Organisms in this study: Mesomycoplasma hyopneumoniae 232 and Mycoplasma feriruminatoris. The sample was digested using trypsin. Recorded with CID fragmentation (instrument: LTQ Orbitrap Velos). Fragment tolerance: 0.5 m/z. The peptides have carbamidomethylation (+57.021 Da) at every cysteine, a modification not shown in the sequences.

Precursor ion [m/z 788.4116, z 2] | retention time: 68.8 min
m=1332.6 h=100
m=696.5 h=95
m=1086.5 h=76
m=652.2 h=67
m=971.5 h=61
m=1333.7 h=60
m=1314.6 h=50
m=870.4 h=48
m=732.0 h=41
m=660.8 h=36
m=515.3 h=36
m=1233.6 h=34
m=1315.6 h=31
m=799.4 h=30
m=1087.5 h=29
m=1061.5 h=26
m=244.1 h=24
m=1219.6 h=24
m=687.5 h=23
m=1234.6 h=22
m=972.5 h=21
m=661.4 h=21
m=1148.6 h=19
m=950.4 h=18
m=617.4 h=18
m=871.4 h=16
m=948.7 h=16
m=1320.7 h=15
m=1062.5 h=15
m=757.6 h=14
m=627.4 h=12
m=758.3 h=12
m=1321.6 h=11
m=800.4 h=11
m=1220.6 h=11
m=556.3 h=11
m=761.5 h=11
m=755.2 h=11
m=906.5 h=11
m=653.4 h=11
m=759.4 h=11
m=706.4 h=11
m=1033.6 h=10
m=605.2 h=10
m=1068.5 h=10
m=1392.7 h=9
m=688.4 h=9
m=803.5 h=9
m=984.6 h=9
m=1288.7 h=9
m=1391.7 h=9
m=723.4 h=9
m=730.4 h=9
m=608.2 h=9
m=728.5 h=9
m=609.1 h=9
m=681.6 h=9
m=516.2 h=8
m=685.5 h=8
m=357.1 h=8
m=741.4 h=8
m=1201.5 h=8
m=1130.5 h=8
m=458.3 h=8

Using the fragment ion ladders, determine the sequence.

The neutral mass calculated from the precursor m/z 788.4116 and charge 2+ is 1574.809 Da.

y ladder, read from the C-terminal end, beginning with water plus a proton (19.018):
y2 244.1: +225.1 = tentatively K/Q + P, order unknown
y3 357.1: +113.0 = L/I
y4 458.3: +101.2 = T
y5 515.3: +57.0 = G
y6 652.2: +136.9 = H
y7 799.4: +147.2 = F
y8 870.4: +71.0 = A
y9 971.5: +101.1 = T
y10 1086.5: +115.0 = D
y11 1233.6: +147.1 = F
y12 1320.7: +87.1 = S
y13 1391.7: +71.0 = A
Delta (MH+ - last y): 184.1 = tentatively A + L/I, or P + S, order unknown

b ions, from the N-terminus, starting at a proton (1.007):
b? 605.2: +604.2 = residues left unassigned
b? 1061.5: +456.3 = residues left unassigned
b? 1219.6: +158.1 = tentatively A + S, or G + T, order unknown
b? 1332.6: +113.0 = L/I
Whole peptide (MH+, less water) minus the last b ion: 225.2 = tentatively K/Q + P, order unknown

Sequence with mass gaps: (184.1 Da)ASFDTAFHGTL(225.1 Da). L = Leu or Ile.

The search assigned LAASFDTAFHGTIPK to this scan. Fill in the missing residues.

Gap 184.1 -> LA (184.121)
Gap 225.1 -> PK (225.148)
Total: 1574.809 Da calculated, 1574.809 Da from the precursor.

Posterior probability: 0.99
Assignments: y2 = 244.1; y3 = 357.1; y4 = 458.3; y5 = 515.3; y6 = 652.2; y7 = 799.4; y8 = 870.4; y9 = 971.5; y10 = 1086.5; y11 = 1233.6; y11²⁺ = 617.4; y12 = 1320.7; y12²⁺ = 660.8; y13 = 1391.7; y13²⁺ = 696.5; y14²⁺ = 732.0; b6 = 605.2; b10 = 1061.5; b12 = 1219.6; b13 = 1332.6; y10-H2O = 1068.5; b9-H2O = 906.5; b12-H2O = 1201.5; b13-H2O = 1314.6; b7 or b14-H2O²⁺ = 706.4; y5 isotope = 516.2; y7 isotope = 800.4; y8 isotope = 871.4; y9 isotope = 972.5; b10 isotope = 1062.5; y10 isotope = 1087.5; b12 isotope = 1220.6; y11 isotope = 1234.6; b13-H2O isotope = 1315.6; y12 isotope = 1321.6; b13 isotope = 1333.7; y13 isotope = 1392.7